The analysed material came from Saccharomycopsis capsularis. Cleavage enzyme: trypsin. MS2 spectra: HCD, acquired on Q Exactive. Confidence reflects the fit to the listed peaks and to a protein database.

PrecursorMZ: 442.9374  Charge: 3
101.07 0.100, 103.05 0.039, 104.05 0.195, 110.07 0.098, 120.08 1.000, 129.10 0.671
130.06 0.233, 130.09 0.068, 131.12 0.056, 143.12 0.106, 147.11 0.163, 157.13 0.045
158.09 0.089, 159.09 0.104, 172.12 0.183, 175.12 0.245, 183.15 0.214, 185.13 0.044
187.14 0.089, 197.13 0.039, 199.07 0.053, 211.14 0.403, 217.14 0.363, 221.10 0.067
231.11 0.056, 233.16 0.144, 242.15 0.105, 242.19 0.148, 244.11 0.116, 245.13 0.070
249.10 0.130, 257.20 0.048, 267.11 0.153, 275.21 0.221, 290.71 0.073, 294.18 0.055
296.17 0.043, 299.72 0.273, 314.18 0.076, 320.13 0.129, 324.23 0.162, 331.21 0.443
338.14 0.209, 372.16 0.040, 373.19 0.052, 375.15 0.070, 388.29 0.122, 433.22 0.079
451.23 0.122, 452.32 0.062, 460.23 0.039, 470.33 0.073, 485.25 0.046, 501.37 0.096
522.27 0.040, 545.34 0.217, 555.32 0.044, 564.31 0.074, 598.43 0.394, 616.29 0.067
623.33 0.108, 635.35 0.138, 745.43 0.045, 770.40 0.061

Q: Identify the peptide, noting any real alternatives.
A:
1. MLQWGIPLIKK	0.99

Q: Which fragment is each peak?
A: imm. Q = 101.07 | imm. M = 104.05 | y1-H2O = 129.10 | y1-NH3 = 130.09 | y1 = 147.11 | imm. W = 159.09 | a2 = 217.14 | b2 = 245.13 | y2-H2O = 257.20 | y2 = 275.21 | y5^2 = 299.72 | int IPL = 324.23 | int QWG = 372.16 | b3 = 373.19 | y3 = 388.29 | int PLIK = 452.32 | int LQWG = 485.25 | y4 = 501.37 | y5 = 598.43 | b5 = 616.29

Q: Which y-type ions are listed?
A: y1, y2, y3, y4 and y5.

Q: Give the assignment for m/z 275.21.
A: The identity of the m/z 275.21 peak is y2: the last 2 residues (KK), charge 1+.

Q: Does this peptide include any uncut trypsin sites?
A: Number missed: 1, directly after K10.